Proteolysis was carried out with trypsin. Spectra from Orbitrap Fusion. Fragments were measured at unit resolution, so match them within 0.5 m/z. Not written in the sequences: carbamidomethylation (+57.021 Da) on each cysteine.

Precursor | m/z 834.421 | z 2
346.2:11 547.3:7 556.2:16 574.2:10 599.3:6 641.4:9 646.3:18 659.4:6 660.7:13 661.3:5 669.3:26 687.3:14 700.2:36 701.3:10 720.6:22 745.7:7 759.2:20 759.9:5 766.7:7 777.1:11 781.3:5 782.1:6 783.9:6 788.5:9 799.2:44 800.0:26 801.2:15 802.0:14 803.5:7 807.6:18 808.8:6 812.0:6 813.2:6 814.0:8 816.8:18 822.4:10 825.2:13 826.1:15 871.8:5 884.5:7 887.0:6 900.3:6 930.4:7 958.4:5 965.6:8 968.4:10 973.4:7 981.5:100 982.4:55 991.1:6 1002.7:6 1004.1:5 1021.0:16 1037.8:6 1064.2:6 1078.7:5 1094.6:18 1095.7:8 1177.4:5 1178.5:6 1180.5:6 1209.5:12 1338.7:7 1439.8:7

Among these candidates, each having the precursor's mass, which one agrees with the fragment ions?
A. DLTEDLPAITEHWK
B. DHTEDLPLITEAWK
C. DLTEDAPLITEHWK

A fits best.

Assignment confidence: secure
Fragment matches: 599.3 = y4 | 700.2 = y5 | 884.5 = y7 | 981.5 = y8 | 1094.6 = y9 | 1209.5 = y10 | 1338.7 = y11 | 1439.8 = y12 | 720.6 = y12^2+ | 777.1 = y13^2+ | 574.2 = b5 | 687.3 = b6 | 968.4 = b9 | 556.2 = b5-18 | 669.3 = b6-18 | 1180.5 = b11-18 | 659.4 = a6 | 825.2 = precursor-18^2+ | 701.3 = y5 13C | 982.4 = y8 13C | 1095.7 = y9 13C